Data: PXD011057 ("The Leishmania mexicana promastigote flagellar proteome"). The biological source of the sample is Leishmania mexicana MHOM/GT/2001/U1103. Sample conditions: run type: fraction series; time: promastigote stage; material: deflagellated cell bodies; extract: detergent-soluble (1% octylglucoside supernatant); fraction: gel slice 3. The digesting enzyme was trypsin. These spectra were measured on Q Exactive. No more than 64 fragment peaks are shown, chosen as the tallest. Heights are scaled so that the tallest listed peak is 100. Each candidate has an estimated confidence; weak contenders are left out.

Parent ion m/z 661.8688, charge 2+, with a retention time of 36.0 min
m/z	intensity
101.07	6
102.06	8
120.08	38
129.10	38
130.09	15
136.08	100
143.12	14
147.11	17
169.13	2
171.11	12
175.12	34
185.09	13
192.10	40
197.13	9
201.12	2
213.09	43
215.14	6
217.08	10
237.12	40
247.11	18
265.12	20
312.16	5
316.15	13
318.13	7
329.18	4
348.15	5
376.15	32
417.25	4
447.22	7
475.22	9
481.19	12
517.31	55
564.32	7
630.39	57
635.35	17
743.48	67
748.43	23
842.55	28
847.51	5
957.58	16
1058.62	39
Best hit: YTTDVILGTLAR
Conf.: secure
Other possibilities: none
Theoretical neutral mass: 1321.7242 Da; Bond coverage: 7 of 11; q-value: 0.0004; Protein match: adenylate cyclase (LMXM_17_0237, E9AQY4); Precursor neutral mass: 1321.723 Da; Residues the ladder does not order: Y1-T2, G8-A11
Fragment matches: 136.08 = imm. Y, 143.12 = internal LG-CO, 171.11 = internal LG, 175.12 = y1, 197.13 = internal TL-H2O, 215.14 = internal TL, 217.08 = internal TD, 237.12 = a2, 247.11 = b2-H2O, 265.12 = b2, 316.15 = internal TDV, 318.13 = internal TTD, 348.15 = b3-H2O, 481.19 = b4, 517.31 = y5, 630.39 = y6, 743.48 = y7, 842.55 = y8, 957.58 = y9, 1058.62 = y10